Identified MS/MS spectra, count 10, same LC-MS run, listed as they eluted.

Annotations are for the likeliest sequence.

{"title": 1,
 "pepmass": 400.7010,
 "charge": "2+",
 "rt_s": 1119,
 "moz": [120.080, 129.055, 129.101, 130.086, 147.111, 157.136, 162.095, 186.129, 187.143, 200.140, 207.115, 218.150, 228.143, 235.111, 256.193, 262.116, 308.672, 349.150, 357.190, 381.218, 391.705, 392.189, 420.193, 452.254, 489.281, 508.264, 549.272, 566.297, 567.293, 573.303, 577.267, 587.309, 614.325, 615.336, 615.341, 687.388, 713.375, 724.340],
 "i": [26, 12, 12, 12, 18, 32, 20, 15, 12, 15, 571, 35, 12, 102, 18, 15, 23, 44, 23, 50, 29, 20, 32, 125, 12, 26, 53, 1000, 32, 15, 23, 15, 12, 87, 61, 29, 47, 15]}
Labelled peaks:
y1	147.111
y2	218.150
y3	381.218
y4	452.254
y5	566.297
y6	713.375
y6^2+	357.190
b2	235.111
b3	349.150
b4	420.193
y1-NH3	130.086
y2-H2O	200.140
y5-NH3	549.272
a2	207.115
precursor-H2O^2+	391.705
precursor-NH3^2+	392.189
imm. F	120.080
Top hit: SFNAYAK
Confidence: 99%

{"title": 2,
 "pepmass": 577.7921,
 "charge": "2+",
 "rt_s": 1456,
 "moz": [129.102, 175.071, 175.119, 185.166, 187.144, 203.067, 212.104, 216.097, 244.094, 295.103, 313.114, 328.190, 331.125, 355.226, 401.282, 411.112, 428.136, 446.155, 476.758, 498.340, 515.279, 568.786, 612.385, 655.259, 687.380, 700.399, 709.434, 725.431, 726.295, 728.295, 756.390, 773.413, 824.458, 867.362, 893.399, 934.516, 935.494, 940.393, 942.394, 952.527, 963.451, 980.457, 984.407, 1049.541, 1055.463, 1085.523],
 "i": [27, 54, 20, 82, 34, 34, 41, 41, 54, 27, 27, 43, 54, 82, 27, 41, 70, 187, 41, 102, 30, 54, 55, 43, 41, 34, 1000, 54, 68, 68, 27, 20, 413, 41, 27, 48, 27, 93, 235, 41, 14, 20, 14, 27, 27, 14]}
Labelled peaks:
y1	175.119
y3	401.282
y4	498.340
y5	612.385
y6	709.434
y6^2+	355.226
y7	824.458
y8	952.527
y8^2+	476.758
b2	203.067
b3	331.125
b4	446.155
b9	980.457
y8-H2O	934.516
y8-NH3	935.494
b3-H2O	313.114
b4-H2O	428.136
b9-NH3	963.451
a2	175.071
precursor-H2O^2+	568.786
internal-PN	212.104
internal-SQ	216.097
internal-QD	244.094
Top hit: DSQDPNPLIR
Confidence: 99%

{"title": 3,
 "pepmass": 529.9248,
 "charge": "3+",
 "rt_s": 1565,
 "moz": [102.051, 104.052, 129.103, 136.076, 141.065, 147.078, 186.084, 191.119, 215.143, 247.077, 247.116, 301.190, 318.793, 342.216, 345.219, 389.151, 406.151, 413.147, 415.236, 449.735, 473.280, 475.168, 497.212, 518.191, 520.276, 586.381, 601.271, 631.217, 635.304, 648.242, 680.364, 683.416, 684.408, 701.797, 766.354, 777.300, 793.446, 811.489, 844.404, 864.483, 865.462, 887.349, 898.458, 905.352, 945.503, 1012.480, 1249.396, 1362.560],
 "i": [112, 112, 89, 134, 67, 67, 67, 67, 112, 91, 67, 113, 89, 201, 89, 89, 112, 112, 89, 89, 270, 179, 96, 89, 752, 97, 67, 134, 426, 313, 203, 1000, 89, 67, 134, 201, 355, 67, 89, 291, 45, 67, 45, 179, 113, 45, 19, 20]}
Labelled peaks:
y3	345.219
y4	473.280
y6	683.416
y6^2+	342.216
y7	811.489
b5	648.242
b6	777.300
b7	905.352
b5-NH3	631.217
b7-H2O	887.349
internal-MQE	389.151
internal-MQEE	518.191
imm. M	104.052
Top hit: QMMQEEQPLQVAR
Confidence: 90%

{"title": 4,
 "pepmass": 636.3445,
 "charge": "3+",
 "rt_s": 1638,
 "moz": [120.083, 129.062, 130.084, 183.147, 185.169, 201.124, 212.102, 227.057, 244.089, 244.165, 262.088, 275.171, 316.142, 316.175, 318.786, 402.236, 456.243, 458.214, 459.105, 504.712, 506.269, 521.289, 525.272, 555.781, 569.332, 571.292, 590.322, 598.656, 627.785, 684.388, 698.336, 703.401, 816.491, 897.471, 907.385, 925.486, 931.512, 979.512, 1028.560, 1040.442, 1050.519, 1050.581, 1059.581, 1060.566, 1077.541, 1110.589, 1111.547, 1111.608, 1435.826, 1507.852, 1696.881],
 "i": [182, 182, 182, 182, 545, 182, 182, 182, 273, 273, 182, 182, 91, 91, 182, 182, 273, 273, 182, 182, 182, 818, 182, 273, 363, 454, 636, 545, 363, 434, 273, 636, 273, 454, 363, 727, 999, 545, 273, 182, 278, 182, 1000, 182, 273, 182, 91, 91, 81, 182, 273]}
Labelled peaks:
y2	275.171
y8	925.486
y10^2+	555.781
y13	1435.826
y15	1696.881
y16^2+	897.471
b5	571.292
b6	684.388
y1-NH3	130.084
a2	183.147
Top hit: LPTC[+57.0215]VLIGQSGQHQLQK
Confidence: 99%

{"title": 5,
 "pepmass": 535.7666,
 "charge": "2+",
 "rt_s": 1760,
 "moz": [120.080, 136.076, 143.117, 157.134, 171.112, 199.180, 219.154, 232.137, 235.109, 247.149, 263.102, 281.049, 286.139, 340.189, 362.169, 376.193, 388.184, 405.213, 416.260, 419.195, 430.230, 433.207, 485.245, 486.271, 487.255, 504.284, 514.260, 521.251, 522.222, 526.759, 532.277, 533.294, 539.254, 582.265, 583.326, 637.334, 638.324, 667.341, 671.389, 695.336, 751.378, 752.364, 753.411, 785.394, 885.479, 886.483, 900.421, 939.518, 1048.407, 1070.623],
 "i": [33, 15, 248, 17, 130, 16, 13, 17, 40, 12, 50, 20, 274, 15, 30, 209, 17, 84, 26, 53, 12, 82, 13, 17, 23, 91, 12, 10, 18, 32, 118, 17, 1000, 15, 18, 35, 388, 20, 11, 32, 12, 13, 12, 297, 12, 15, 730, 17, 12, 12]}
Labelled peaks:
y2	232.137
y4	376.193
y5	539.254
y6	638.324
y7	785.394
y8	900.421
b2	171.112
b3	286.139
b4	433.207
b5	532.277
b6	695.336
b7	752.364
y5-H2O	521.251
y5-NH3	522.222
b5-H2O	514.260
a2	143.117
a4	405.213
a5	504.284
a6	667.341
precursor-H2O^2+	526.759
internal-DF-CO	235.109
internal-DF	263.102
internal-DFV	362.169
imm. F	120.080
imm. Y	136.076
Top hit: GIDFVYGSGR
Confidence: 99%

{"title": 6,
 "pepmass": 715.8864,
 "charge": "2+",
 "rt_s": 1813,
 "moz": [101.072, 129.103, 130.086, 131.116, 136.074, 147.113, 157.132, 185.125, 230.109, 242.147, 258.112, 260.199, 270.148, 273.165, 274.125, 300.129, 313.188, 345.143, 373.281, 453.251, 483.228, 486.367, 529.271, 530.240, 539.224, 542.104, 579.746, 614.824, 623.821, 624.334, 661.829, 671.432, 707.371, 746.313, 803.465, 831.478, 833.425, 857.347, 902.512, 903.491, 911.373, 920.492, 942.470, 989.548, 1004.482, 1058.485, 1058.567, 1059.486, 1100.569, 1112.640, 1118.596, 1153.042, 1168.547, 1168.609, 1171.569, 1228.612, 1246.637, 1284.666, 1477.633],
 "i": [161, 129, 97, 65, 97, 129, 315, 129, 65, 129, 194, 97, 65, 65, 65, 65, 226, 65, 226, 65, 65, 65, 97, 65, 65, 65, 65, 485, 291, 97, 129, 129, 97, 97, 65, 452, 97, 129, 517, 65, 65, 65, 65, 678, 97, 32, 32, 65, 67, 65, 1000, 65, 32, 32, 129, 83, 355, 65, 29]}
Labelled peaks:
y1	147.113
y2	260.199
y3	373.281
y4	486.367
y6	671.432
y7	831.478
y8	902.512
y9	989.548
y10	1118.596
y11	1246.637
y11^2+	623.821
b2	185.125
b3	313.188
b5	529.271
b10	1058.485
b11	1171.569
b12	1284.666
y1-H2O	129.103
y1-NH3	130.086
y10-H2O	1100.569
y11-H2O	1228.612
y11-H2O^2+	614.824
b8-NH3	857.347
a2	157.132
precursor-NH3^2+	707.371
internal-QES	345.143
imm. Q	101.072
Top hit: AIQESAC[+57.0215]NALLLK
Confidence: 99%

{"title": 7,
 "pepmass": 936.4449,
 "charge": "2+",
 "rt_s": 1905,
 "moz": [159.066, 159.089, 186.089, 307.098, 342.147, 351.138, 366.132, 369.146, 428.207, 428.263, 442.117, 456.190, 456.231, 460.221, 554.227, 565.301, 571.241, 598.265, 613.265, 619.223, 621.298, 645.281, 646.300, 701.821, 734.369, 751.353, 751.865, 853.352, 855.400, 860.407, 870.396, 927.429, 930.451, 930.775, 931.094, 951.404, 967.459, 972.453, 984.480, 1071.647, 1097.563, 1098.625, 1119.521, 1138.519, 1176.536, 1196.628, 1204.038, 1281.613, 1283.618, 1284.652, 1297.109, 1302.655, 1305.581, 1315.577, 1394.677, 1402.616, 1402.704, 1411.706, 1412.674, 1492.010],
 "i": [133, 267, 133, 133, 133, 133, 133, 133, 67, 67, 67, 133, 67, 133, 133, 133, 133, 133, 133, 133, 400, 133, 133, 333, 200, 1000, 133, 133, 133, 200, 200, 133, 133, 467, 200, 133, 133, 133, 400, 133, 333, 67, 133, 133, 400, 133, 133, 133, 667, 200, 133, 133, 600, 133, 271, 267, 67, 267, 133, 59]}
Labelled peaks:
y5	621.298
y6	734.369
y8	984.480
y9	1097.563
y11	1283.618
y12	1411.706
b12	1138.519
y8-NH3	967.459
y12-NH3	1394.677
y16-H2O^2+	855.400
b5-H2O	342.147
b7-H2O	571.241
b10-H2O	870.396
precursor-H2O^2+	927.429
imm. W	159.089
Top hit: GSGSATQGEISYLSWNSK
Confidence: 90%

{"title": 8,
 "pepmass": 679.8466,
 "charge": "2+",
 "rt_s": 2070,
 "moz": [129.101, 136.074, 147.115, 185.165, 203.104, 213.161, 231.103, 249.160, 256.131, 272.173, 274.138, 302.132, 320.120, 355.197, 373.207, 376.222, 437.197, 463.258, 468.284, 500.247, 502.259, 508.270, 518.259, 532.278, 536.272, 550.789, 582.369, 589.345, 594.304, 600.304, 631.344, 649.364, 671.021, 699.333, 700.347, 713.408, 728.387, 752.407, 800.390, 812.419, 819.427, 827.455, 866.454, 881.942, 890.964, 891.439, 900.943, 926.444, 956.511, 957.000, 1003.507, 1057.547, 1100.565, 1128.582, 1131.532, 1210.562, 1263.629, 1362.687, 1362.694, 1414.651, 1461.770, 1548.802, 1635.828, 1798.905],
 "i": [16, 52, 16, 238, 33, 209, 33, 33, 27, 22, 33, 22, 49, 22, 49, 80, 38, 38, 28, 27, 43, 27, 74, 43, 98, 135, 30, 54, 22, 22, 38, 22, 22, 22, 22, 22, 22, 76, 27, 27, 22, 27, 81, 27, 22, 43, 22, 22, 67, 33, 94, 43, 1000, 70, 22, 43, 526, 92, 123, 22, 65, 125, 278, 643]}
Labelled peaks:
y1	147.115
y6	728.387
y7	827.455
y8	956.511
y9	1057.547
y10	1128.582
b3	302.132
y1-H2O	129.101
a2	203.104
a3	274.138
Top hit: TEATEVFFSVTK
Confidence: 90%

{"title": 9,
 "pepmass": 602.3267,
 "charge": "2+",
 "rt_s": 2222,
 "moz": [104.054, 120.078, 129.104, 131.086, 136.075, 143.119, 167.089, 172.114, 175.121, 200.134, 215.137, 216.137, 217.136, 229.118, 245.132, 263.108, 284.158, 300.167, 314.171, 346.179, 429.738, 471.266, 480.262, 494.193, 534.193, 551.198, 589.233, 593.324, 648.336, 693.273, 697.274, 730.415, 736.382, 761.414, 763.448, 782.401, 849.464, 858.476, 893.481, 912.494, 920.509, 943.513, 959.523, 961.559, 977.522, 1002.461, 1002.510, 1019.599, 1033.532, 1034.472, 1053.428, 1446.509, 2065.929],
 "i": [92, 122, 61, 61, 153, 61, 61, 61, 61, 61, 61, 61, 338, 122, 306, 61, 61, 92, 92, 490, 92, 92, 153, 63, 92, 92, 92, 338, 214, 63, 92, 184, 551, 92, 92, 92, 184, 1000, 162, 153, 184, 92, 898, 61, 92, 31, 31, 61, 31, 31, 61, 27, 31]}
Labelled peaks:
y5	648.336
y6	761.414
y7	858.476
y7^2+	429.738
y8	959.523
y8^2+	480.262
b2	245.132
b3	346.179
y8-H2O^2+	471.266
a2	217.136
precursor-H2O^2+	593.324
internal-LT	215.137
internal-EV	229.118
imm. M	104.054
Top hit: MLTPIEVLC[+57.0215]K
Confidence: 90%

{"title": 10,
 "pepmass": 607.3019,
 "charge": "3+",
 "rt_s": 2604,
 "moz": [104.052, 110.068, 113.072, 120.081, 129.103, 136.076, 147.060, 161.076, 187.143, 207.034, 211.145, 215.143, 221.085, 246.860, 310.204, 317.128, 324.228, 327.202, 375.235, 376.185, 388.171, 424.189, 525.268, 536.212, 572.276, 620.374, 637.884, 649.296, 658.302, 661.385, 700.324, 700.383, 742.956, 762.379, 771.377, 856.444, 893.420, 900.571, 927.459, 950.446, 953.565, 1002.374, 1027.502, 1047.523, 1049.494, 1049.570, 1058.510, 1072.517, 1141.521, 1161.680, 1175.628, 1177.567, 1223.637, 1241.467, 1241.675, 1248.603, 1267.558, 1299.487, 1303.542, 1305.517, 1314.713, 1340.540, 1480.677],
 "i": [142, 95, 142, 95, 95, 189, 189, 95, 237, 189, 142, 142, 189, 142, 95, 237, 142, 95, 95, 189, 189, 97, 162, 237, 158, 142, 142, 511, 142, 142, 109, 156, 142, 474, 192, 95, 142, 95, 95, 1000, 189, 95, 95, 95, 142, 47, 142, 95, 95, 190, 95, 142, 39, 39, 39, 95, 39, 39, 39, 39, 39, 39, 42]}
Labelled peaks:
y3	376.185
y4	536.212
y5	649.296
y6	762.379
y7	893.420
y8	950.446
y9	1049.494
y9^2+	525.268
y11	1177.567
y12	1248.603
b3	317.128
b4	388.171
b6	572.276
b9	771.377
b11	927.459
b12	1058.510
y1-H2O	129.103
a2	161.076
internal-AALA	327.202
imm. M	104.052
Top hit: GMQAALAGAVGMILC[+57.0215]NDK
Confidence: 99%

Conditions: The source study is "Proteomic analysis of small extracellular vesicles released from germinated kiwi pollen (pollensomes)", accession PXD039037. In terms of species, the sample is from Actinidia chinensis. Extracellular vesicles (pollensomes) were isolated from the medium of kiwi pollen germinated in vitro and profiled by proteomics. The aim was to characterise the vesicle proteome and its markers such as ALIX homolog. Sample details: material: extracellular vesicles from pollen; treatment: germinated pollen; medium: germination medium (10% sucrose, boric acid, calcium nitrate). The peptides result from digestion with trypsin. These spectra were measured on TripleTOF 6600.